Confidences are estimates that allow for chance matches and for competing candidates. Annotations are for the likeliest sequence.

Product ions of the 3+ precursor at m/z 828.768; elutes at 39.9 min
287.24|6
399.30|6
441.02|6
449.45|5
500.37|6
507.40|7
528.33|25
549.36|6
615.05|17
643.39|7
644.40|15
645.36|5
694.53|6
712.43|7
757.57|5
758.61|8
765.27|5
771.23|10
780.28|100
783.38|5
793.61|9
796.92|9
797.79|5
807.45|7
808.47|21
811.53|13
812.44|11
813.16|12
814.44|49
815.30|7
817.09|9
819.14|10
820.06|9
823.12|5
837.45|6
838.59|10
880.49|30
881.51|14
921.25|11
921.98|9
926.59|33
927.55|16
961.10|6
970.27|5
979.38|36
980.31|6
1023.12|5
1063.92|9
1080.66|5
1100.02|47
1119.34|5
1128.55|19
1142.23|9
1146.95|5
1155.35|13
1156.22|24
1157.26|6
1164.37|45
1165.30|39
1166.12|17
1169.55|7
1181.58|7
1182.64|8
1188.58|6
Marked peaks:
b1	287.24
y8++	449.45
a4	500.37
b4	528.33
y10++	549.36
y6	644.40
y6 iso1	645.36
b6	712.43
y15++	780.28
b7-H2O	793.61
b7	811.53
y16++	837.45
y8-NH3	880.49
y8-NH3 iso1	881.51
b17++	921.25
b8	926.59
b8 iso1	927.55
y19++	979.38
b20++	1063.92
y10-NH3	1080.66
y22++	1100.02
Top candidate: [TMT6plex]-GPGSPSVDSSSVTTVPRPSTPSR
Estimated probability: 0.99
Modified residues: a TMT 6/10/11-plex tag on the N-terminus
Explained intensity: 46%
Bond coverage: 9 of 22
Protein's organism: Homo sapiens
Observed mass: 2483.282 Da

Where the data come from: Material from Homo sapiens was analysed. Recorded for this sample: run type: fraction series; strain: Jurkat; material: cells; health: T-cell acute lymphoblastic leukemia cell line; time: 4 hours; tmt channels: vehicle (DMSO) x3, ALV1 1 µM, ALV2 1 µM; fraction: 10. Digested with trypsin. MS/MS on Orbitrap Fusion Lumos, fragmentation by CID. Expect fragment mass errors of up to 0.5 m/z.